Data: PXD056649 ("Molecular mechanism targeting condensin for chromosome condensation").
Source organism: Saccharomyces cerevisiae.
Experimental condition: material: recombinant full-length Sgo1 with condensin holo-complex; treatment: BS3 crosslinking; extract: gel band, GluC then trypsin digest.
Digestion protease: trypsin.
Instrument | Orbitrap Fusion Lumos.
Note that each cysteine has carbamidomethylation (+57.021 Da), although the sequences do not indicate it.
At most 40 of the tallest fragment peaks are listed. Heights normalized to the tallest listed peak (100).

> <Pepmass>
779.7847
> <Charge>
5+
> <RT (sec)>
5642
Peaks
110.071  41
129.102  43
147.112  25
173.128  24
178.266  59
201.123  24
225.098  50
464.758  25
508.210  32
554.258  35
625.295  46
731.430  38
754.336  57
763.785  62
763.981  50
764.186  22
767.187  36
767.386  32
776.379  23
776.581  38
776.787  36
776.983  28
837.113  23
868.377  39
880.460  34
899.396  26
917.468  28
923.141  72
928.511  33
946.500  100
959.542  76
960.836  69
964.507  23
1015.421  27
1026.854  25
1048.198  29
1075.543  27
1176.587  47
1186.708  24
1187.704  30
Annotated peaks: 110.071 is immonium H; 129.102 is y1-18; 147.112 is y1; 173.128 is internal SI-28; 201.123 is internal SI; 225.098 is b2; 508.210 is b9^2+; 554.258 is b5; 625.295 is b6; 731.430 is y6; 754.336 is b7; 776.379 is prec-17^5+; 776.581 is prec-17^5+ 13C; 776.787 is prec-17^5+ 13C2; 776.983 is prec-17^5+ 13C3; 837.113 is y21^3+; 868.377 is b8; 923.141 is y23^3+; 959.542 is y8; 960.836 is y24^3+; 1015.421 is b9
Putative peptide: HSISEAENM(+15.99)LEELRGQQTEHETEIKDLTQLLEK
Estimated probability: 90%
Mods: oxidation on M9 | Calculated mass: 3893.8953 Da | Precursor error: -2.1 ppm | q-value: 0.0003 | Precursor neutral mass: 3893.887 Da